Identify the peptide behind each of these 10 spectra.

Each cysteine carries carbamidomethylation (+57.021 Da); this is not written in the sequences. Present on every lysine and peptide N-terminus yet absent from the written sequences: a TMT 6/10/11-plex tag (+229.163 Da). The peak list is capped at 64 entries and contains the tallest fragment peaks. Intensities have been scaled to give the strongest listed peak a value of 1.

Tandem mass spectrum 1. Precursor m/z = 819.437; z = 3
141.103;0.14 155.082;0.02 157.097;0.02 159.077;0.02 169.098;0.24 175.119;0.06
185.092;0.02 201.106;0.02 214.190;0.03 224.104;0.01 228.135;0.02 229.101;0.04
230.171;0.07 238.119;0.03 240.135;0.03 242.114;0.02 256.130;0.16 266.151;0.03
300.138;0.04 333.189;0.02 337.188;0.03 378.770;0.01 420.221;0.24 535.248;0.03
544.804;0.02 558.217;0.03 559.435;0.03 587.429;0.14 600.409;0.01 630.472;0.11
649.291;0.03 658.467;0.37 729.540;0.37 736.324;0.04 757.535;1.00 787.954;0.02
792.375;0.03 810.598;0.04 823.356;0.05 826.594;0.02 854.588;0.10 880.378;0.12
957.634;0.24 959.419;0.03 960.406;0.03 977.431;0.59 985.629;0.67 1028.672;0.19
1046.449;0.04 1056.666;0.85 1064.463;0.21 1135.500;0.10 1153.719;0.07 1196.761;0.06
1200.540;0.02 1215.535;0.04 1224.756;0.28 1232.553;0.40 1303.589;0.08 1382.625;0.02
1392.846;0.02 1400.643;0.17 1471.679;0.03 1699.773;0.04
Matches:
- KAVPMAPAPASPGSSNDSSAR (0.99)
Modifications: only the fixed ones | Cleavages seen: 19 of 20 | Source protein: Microtubule-associated protein 1S (MAP1S, Q66K74) | Position in protein: 749-769 | Taxon: Homo sapiens
Peak labels: 175.119 y1 +R, 333.189 y3 +SA, 420.221 y4 +S, 535.248 y5 +D, 649.291 y6 +N, 736.324 y7 +S, 823.356 y8 +S, 880.378 y9 +G, 977.431 y10 +P, 1064.463 y11 +S, 1135.500 y12 +A, 1232.553 y13 +P, 1303.589 y14 +A, 1400.643 y15 +P, 1471.679 y16 +A, 1699.773 y18 +PM, 587.429 b1 +K, 658.467 b2 +A, 757.535 b3 +V, 854.588 b4 +P, 985.629 b5 +M, 1056.666 b6 +A, 1153.719 b7 +P, 1224.756 b8 +A, 1392.846 b10 +PA, 959.419 y10-H2O, 960.406 y10-NH3, 1046.449 y11-H2O, 1215.535 y13-NH3, 1382.625 y15-H2O, 559.435 a1, 630.472 a2, 729.540 a3, 826.594 a4, 957.634 a5, 1028.672 a6, 1196.761 a8, 141.103 int AP-CO, 155.082 int PG, 157.097 int SP-CO, 159.077 int AS, 169.098 int AP, 185.092 int SP, 201.106 int PM-CO, 224.104 int SPG-H2O, 229.101 int PM, 238.119 int PAS-H2O, 240.135 int APA, 242.114 int SPG, 256.130 int PAS, 266.151 int PAP, 300.138 int PMA, 337.188 int APAP, 558.217 int PGSSND, 230.171 tag ion

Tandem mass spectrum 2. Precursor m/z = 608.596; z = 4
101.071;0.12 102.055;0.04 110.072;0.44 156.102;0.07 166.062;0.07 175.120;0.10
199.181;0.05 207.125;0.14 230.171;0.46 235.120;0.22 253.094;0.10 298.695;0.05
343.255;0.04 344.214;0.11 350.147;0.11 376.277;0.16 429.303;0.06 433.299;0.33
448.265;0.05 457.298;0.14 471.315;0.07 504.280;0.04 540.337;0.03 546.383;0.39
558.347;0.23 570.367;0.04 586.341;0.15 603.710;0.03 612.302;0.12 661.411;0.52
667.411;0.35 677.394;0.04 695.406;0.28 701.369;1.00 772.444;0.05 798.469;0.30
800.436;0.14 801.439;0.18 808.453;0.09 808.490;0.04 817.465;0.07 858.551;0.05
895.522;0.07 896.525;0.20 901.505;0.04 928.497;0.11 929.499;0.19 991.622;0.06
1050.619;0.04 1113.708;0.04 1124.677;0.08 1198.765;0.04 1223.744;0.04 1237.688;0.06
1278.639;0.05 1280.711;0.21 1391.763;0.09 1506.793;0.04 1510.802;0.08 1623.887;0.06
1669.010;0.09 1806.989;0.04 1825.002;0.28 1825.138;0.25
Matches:
- LQSHLLTEPVKDHNWR (0.99)
Modifications: only the fixed ones | Cleavages seen: 9 of 15 | Source protein: Tripartite motif-containing protein 16 (TRIM16, O95361) | Position in protein: 114-129 | Taxon: Homo sapiens
Peak labels: 175.120 y1 +R, 612.302 y4 +HNW, 1280.711 y8, 1510.802 y10 +TE, 1623.887 y11 +L, 343.255 b1 +L, 471.315 b2 +Q, 558.347 b3 +S, 695.406 b4 +H, 808.490 b5 +L, 540.337 b3-H2O, 677.394 b4-H2O, 667.411 a4, 101.071 immonium Q, 102.055 immonium E, 110.072 immonium H, 230.171 tag ion

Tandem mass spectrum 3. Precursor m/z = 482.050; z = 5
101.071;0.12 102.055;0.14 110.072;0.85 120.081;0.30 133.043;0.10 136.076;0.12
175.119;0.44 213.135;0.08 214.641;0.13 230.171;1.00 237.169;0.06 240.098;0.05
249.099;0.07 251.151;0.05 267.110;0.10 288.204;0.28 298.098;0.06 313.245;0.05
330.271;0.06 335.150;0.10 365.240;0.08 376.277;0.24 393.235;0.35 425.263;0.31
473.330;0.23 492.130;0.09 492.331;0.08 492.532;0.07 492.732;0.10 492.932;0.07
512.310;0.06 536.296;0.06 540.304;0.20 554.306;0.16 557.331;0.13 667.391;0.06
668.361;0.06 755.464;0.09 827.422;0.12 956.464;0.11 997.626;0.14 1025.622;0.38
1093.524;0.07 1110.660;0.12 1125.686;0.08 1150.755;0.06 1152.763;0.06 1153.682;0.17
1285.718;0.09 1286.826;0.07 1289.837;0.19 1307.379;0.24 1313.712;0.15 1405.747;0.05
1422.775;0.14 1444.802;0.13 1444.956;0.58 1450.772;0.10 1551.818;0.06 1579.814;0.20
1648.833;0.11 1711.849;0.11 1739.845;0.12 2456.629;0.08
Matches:
- YFQKQCHECIEHIR (0.99)
Modifications: only the fixed ones | Cleavages seen: 13 of 13 | Source protein: Probable serine carboxypeptidase CPVL (CPVL, Q9H3G5) | Position in protein: 266-279 | Taxon: Homo sapiens
Peak labels: 175.119 y1 +R, 288.204 y2 +I, 425.263 y3 +H, 213.135 y3²⁺, 554.306 y4 +E, 667.391 y5 +I, 827.422 y6 +C, 956.464 y7 +E, 1093.524 y8 +H, 393.235 b1 +Y, 540.304 b2 +F, 668.361 b3 +Q, 1025.622 b4 +K, 1153.682 b5 +Q, 1313.712 b6 +C, 1450.772 b7 +H, 1579.814 b8 +E, 1739.845 b9 +C, 536.296 y4-H2O, 365.240 a1, 512.310 a2, 997.626 a4, 1125.686 a5, 1285.718 a6, 1422.775 a7, 1551.818 a8, 1711.849 a9, 249.099 int HE-H2O, 251.151 int HI, 267.110 int HE, 298.098 int CH, 101.071 immonium Q, 102.055 immonium E, 110.072 immonium H, 120.081 immonium F, 133.043 immonium C(cam), 136.076 immonium Y, 230.171 tag ion

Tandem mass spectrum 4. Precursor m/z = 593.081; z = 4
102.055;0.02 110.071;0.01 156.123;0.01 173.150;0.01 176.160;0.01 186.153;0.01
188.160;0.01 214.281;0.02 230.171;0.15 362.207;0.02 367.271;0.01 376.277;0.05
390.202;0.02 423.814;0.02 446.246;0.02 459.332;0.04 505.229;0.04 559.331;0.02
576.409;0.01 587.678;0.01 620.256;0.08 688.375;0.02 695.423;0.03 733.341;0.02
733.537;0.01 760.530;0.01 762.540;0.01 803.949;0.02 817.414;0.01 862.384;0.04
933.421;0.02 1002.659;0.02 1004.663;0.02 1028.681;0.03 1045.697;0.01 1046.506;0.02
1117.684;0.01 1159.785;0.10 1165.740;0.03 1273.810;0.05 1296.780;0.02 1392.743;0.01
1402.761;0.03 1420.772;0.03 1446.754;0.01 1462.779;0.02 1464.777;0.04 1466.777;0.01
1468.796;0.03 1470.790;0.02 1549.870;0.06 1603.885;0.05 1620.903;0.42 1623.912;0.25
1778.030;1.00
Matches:
- SELEEQQMHLNVGLRK (0.90)
Modifications: only the fixed ones | Cleavages seen: 8 of 15 | Source protein: Cytoplasmic dynein 1 heavy chain 1 (DYNC1H1, Q14204) | Position in protein: 3192-3207 | Taxon: Homo sapiens
Peak labels: 376.277 y1 +K, 1028.681 y7, 1165.740 y8 +H, 1296.780 y9 +M, 446.246 b2 +SE, 559.331 b3 +L, 688.375 b4 +E, 817.414 b5 +E, 102.055 immonium E, 110.071 immonium H, 230.171 tag ion

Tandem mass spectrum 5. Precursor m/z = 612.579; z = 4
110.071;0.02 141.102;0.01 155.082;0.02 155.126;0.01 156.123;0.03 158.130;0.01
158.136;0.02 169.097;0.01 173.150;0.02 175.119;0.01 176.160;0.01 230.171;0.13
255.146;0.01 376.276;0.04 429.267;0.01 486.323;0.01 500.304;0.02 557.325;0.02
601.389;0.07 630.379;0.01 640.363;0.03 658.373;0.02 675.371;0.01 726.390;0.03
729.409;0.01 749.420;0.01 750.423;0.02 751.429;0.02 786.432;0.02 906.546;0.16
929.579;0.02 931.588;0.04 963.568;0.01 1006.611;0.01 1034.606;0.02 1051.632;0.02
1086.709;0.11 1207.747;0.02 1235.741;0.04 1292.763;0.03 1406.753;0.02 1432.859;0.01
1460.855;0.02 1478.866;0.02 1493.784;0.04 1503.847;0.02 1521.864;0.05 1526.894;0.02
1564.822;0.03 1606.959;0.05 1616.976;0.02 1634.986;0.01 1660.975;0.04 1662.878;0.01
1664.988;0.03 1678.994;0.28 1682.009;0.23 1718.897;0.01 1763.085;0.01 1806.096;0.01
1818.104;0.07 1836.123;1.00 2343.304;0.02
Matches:
- AAGAGTAGPASGPGVVRDPAASQPR (0.90)
Modifications: only the fixed ones | Cleavages seen: 12 of 24 | Source protein: Telomeric repeat-binding factor 2 (TERF2, Q15554) | Position in protein: 2-26 | Taxon: Homo sapiens
Peak labels: 175.119 y1 +R, 726.390 y7, 675.371 y13²⁺, 1406.753 y14 +G, 1493.784 y15 +S, 1564.822 y16 +A, 1718.897 y18 +GP, 429.267 b3 +AAG, 500.304 b4 +A, 557.325 b5 +G, 658.373 b6 +T, 729.409 b7 +A, 786.432 b8 +G, 255.146 y2-NH3, 640.363 b6-H2O, 630.379 a6, 230.171 tag ion

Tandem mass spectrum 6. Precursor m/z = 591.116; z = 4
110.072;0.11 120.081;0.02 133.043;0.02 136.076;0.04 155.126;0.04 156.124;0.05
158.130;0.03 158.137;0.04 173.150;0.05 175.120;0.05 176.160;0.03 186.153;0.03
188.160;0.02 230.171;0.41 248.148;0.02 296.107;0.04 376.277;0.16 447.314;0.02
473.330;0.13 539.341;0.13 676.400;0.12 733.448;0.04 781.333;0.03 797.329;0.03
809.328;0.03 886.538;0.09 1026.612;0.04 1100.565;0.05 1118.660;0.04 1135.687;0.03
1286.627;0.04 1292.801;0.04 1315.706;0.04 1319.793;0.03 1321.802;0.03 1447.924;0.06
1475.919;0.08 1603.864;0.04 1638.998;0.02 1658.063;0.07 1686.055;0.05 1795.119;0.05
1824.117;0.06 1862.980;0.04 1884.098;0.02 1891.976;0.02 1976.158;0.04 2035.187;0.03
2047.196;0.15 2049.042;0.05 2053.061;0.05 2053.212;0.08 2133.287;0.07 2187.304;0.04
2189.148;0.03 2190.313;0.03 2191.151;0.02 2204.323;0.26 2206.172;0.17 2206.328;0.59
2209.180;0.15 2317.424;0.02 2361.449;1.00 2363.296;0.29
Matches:
- GTGKSTQKPLHYK (0.90)
Modifications: only the fixed ones | Cleavages seen: 5 of 12 | Source protein: Peptidyl-prolyl cis-trans isomerase G (PPIG, Q13427) | Position in protein: 49-61 | Taxon: Homo sapiens
Peak labels: 376.277 y1 +K, 539.341 y2 +Y, 676.400 y3 +H, 886.538 y5 +PL, 1118.660 b7, 1475.919 b8 +K, 1686.055 b10 +PL, 1447.924 a8, 1658.063 a10, 2361.449 precursor, 110.072 immonium H, 136.076 immonium Y, 230.171 tag ion

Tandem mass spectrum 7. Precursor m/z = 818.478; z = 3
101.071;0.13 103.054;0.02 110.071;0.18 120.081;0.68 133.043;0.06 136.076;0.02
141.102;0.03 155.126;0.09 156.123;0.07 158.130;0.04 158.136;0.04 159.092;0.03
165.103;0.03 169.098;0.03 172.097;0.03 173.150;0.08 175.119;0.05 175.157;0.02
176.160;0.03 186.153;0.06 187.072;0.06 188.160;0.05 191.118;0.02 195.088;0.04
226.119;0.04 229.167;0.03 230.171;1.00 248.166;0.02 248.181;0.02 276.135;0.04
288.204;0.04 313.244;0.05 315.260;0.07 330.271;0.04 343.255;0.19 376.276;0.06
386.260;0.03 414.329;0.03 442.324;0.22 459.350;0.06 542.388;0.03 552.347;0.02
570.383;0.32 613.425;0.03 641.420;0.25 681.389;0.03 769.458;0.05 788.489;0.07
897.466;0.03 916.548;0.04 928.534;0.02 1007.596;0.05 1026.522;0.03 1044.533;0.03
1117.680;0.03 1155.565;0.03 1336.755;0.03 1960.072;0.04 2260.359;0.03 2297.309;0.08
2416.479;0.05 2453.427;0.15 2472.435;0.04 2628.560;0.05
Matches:
- FSKADTIDTIEKEIR (0.90)
Modifications: only the fixed ones | Cleavages seen: 4 of 14 | Source protein: Ubiquitin carboxyl-terminal hydrolase 15 (USP15, Q9Y4E8) | Position in protein: 152-166 | Taxon: Homo sapiens
Peak labels: 175.119 y1 +R, 288.204 y2 +I, 1117.680 y7, 1007.596 b5, 1336.755 b8 +TID, 2453.427 precursor, 120.081 immonium F, 230.171 tag ion

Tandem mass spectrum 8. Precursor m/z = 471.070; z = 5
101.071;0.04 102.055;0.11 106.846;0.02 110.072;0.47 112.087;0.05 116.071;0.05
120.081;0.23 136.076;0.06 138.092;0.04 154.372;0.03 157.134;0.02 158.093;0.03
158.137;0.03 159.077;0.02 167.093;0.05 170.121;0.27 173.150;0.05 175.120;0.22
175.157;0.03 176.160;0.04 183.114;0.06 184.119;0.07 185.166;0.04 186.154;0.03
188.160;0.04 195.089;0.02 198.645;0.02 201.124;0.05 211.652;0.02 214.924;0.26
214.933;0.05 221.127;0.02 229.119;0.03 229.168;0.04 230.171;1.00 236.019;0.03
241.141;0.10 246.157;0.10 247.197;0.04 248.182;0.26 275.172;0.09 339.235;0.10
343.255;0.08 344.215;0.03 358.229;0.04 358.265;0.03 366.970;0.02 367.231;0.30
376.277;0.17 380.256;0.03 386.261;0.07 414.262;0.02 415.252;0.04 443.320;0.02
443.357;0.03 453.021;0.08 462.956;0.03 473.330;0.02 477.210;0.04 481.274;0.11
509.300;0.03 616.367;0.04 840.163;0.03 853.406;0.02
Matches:
- HNLEQDLVREELNKR (0.90)
Modifications: only the fixed ones | Cleavages seen: 5 of 14 | Source protein: Serine/threonine-protein kinase TAO1 (TAOK1, Q7L7X3) | Position in protein: 627-641 | Taxon: Homo sapiens
Peak labels: 175.120 y1 +R, 380.256 y4²⁺ +LNK, 509.300 y6²⁺ +EE, 367.231 b1 +H, 184.119 b1²⁺, 481.274 b2 +N, 241.141 b2²⁺, 158.093 y1-NH3, 339.235 a1, 101.071 immonium Q, 102.055 immonium E, 110.072 immonium H, 112.087 immonium R-NH3, 230.171 tag ion

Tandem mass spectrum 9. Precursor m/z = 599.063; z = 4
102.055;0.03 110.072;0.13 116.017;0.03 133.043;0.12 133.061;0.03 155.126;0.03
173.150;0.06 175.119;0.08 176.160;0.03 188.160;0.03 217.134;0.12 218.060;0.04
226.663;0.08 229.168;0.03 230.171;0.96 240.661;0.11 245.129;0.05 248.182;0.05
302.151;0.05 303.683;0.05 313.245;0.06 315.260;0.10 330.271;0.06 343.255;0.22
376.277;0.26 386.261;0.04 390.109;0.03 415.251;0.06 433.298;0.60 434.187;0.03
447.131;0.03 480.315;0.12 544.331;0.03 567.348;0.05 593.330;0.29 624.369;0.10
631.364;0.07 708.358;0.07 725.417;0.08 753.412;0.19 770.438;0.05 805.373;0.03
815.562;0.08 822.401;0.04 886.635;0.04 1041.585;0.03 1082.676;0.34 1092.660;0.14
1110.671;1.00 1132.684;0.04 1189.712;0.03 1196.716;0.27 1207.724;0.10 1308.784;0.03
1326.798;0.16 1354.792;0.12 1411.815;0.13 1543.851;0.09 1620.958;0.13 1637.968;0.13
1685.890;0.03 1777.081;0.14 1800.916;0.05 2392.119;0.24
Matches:
- IHSGEKPFGCNDCGK (0.99)
Modifications: only the fixed ones | Cleavages seen: 14 of 14 | Source protein: Zinc finger protein 184 (ZNF184, Q99676) | Position in protein: 719-733 | Taxon: Homo sapiens
Peak labels: 376.277 y1 +K, 433.298 y2 +G, 593.330 y3 +C, 708.358 y4 +D, 822.401 y5 +N, 343.255 b1 +I, 480.315 b2 +H, 240.661 b2²⁺, 567.348 b3 +S, 624.369 b4 +G, 753.412 b5 +E, 1110.671 b6 +K, 1207.724 b7 +P, 1354.792 b8 +F, 1411.815 b9 +G, 1685.890 b11 +CN, 1800.916 b12 +D, 805.373 y5-NH3, 303.683 b4-H2O²⁺, 1092.660 b6-H2O, 1189.712 b7-H2O, 315.260 a1, 725.417 a5, 1082.676 a6, 1326.798 a8, 217.134 int PF-CO, 218.060 int GC, 245.129 int PF, 302.151 int PFG, 390.109 int CND, 447.131 int GCND, 544.331 int GEK, 631.364 int SGEK, 102.055 immonium E, 110.072 immonium H, 133.043 immonium C(cam), 230.171 tag ion

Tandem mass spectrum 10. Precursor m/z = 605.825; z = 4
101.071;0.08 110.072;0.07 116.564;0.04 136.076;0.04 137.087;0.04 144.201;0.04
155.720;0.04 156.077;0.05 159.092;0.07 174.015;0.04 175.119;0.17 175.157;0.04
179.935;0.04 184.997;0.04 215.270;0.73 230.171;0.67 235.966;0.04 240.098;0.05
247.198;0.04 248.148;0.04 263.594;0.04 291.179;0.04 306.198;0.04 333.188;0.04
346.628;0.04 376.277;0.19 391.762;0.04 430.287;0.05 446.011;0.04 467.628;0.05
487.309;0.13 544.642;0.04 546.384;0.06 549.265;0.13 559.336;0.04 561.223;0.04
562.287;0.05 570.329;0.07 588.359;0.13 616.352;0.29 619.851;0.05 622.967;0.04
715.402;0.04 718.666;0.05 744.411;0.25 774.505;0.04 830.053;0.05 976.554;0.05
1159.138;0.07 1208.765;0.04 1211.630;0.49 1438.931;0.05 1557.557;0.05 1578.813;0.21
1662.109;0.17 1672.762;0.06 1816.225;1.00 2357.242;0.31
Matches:
- LSGEQVDGKGQAGSVSESAR (0.90)
Modifications: only the fixed ones | Cleavages seen: 8 of 19 | Source protein: Frizzled-6 (FZD6, O60353) | Position in protein: 628-647 | Taxon: Homo sapiens
Peak labels: 175.119 y1 +R, 333.188 y3 +SA, 549.265 y5 +SE, 430.287 b2 +LS, 487.309 b3 +G, 616.352 b4 +E, 744.411 b5 +Q, 715.402 b10²⁺, 588.359 a4, 101.071 immonium Q, 230.171 tag ion

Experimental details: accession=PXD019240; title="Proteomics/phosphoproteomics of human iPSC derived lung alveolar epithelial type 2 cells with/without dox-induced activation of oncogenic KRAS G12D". Sample: Homo sapiens. The protease here was trypsin. Instrument | Q Exactive HF-X. Fragments with a clear isotope pattern were recalculated as singly charged ions.